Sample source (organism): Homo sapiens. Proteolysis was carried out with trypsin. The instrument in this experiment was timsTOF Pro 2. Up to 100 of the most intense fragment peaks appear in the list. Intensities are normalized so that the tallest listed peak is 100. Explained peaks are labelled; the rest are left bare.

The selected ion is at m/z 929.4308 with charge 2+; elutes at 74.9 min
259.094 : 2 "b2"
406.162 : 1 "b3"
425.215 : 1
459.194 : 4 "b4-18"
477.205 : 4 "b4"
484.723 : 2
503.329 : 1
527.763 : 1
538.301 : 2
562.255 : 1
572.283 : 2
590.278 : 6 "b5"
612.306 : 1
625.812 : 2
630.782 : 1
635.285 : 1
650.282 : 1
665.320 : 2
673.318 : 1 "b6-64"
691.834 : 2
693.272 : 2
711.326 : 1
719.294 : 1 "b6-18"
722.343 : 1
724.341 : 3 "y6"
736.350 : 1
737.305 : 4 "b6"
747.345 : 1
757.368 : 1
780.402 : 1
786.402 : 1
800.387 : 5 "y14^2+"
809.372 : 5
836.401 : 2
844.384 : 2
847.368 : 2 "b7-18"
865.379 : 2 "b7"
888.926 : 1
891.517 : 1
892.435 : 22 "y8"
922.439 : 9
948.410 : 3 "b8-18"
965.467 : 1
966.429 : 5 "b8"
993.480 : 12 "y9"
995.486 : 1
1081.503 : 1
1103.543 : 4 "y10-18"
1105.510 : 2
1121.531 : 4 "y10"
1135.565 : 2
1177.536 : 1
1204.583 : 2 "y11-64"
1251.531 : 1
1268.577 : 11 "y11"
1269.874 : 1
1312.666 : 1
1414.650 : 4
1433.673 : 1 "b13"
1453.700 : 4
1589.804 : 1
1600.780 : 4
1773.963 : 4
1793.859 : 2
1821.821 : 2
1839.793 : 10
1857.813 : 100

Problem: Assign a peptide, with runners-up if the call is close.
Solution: EEFAIM(ox)QTPAGELYDK (confidence 99%)

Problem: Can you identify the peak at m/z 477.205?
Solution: The ion at m/z 477.205 is b4, corresponding to the first 4 residues (EEFA), charge 1+.

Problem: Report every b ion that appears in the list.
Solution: b2, b3, b4, b5, b6, b7, b8 and b13.

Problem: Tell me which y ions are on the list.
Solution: y6, y8, y9, y10, y11 and y14.

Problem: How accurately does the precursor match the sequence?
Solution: From the calculated m/z, 929.4324, an error of -1.7 ppm follows.